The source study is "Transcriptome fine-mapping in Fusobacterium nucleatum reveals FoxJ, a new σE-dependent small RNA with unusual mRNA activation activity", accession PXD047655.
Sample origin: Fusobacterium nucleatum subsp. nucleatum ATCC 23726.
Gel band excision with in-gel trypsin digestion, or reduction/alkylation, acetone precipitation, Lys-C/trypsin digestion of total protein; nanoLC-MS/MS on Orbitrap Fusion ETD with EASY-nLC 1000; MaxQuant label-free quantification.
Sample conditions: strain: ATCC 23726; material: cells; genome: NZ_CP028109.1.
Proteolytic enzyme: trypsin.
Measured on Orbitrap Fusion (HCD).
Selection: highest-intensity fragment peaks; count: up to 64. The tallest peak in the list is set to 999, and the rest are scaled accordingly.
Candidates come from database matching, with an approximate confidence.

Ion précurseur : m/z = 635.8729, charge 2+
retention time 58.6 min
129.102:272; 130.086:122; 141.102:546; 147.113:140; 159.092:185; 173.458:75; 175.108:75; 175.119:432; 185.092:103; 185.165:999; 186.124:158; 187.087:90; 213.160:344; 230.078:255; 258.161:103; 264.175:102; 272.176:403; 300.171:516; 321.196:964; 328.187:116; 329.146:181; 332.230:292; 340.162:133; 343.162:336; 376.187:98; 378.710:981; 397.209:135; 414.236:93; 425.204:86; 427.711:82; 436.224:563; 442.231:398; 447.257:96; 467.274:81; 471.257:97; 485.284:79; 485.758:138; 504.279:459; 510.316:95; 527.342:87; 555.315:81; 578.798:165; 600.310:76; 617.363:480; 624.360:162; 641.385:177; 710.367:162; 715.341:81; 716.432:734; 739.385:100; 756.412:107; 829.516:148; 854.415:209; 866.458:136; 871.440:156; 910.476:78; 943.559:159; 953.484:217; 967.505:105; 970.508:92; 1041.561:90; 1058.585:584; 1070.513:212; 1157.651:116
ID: IVDNIVIGDGKK [99%]
Molecular formula: C56H99N15O18; Theoretical neutral mass: 1269.7293 Da; Matched intensity: 43%; Organism: Fusobacterium nucleatum; Residues whose order the peaks leave open: G10-K11
Matched peaks:
  129.102 y1-18
  130.086 y1-17
  147.113 y1
  185.165 a2
  213.160 b2
  230.078 internal GDG
  328.187 b3
  329.146 internal VDN
  332.230 y3
  343.162 internal DNI
  414.236 a4
  425.204 b4-17
  442.231 b4
  447.257 y4
  504.279 y5
  555.315 b5
  617.363 y6
  716.432 y7
  829.516 y8
  943.559 y9
  1041.561 y10-17
  1058.585 y10
  1157.651 y11